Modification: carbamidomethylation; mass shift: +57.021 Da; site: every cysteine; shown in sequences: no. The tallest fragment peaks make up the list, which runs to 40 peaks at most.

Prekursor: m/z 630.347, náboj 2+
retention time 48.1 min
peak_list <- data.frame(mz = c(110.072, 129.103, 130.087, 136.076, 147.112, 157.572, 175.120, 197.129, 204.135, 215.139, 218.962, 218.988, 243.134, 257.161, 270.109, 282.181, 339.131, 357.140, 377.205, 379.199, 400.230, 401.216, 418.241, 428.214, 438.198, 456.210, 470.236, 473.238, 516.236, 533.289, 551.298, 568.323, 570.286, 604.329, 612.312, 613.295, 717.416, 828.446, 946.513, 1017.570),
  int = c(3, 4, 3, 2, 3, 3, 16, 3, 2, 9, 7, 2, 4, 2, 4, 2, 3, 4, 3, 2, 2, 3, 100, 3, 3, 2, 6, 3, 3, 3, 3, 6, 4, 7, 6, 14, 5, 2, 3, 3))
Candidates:
#1 ELATQIAGVTEK	very strong
Modified residues: none
Chemical formula: C54H94N14O20
Monoisotopic mass: 1258.6769 Da
Cleavages seen: 7 of 11
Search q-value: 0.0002
Protein match: DEAD box protein 21E2 (Dbp21E2, Q9VPT3)
Protein's organism: Drosophila melanogaster
Precursor neutral mass: 1258.679 Da
Stretches of unproven order: E1-L2, T4-Q5, G8-V9, T10-E11
Annotation: 129.103 = y1-H2O, 130.087 = y1-NH3, 147.112 = y1, 215.139 = a2, 243.134 = b2, 377.205 = y3, 533.289 = y5, 604.329 = y6, 717.416 = y7, 828.446 = y8-NH3, 946.513 = y9, 1017.570 = y10

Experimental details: Sample origin: Drosophila melanogaster. Sample conditions: material: flight muscle. Digestion was done with trypsin. Acquired on Q Exactive HF with HCD.